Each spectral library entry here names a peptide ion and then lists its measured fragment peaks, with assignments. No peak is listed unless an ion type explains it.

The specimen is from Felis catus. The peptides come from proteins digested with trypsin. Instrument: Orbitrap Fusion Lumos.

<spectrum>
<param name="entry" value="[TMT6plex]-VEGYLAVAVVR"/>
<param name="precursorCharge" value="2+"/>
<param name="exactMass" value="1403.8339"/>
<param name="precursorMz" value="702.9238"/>
<mz>136.075 175.119 230.170 257.161 301.244 329.239 458.281 614.398 678.369 791.450 834.495 862.486 947.563 961.550 1032.592 1076.609 1131.659</mz>
<I>22.9 53.5 100.0 7.7 27.4 25.8 28.0 11.7 28.7 35.6 8.9 61.2 36.2 23.6 36.1 59.3 21.0</I>
<ann>"imm(Y)" "y1" "intact tag" "y2-NH3" "a1" "b1" "b2" "y6" "b4" "b5" "a6" "b6" "y9" "b7" "b8" "y10" "b9"</ann>
</spectrum>
P(correct): 0.99